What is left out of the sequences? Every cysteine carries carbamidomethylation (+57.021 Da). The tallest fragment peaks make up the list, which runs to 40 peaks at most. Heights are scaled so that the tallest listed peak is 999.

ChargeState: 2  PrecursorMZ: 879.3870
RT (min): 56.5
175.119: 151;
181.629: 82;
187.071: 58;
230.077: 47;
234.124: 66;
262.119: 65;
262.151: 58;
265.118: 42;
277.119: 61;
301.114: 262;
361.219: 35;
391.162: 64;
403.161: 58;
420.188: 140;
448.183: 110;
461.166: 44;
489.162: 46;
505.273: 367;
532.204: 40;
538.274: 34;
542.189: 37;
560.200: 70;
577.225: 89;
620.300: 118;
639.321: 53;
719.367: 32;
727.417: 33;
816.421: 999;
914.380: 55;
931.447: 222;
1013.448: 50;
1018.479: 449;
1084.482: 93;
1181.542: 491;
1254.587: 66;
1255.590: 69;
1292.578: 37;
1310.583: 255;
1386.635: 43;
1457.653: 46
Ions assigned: y1 +R (175.119); y2 +S (262.151); y3 +V (361.219); y5 +GS (505.273); y6 +D (620.300); y7 +V (719.367); y8 +P (816.421); y9 +D (931.447); y10 +S (1018.479); y11 +Y (1181.542); y12 +E (1310.583); y13 +F (1457.653); b2 +AD (187.071); b3 +N (301.114); b4 +F (448.183); b5 +E (577.225); y12-H2O (1292.578); b5-NH3 (560.200); a4 (420.188); internal DN (230.077); internal NF-CO (234.124); internal NF (262.119); internal FE (277.119); internal NFE (391.162)
Sequences that fit:
- ADNFEYSDPVDGSVSR [0.99]
Chemical formula: C74H108N20O30 | Matched intensity: 84% | Residues whose order the peaks leave open: A1-D2, G12-S13

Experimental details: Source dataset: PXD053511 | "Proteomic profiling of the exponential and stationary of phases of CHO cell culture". Source species: Cricetulus griseus. Sample details: strain: CHO-K1GS (non-antibody producing); material: cell pellet; medium: CD FortiCHO with 4 mM L-glutamine; treatment: cycloheximide before harvest; dose: 100 µg/ml for 5 min; time: 96 h (exponential phase). enzyme=trypsin. Instrument: Orbitrap Eclipse, HCD.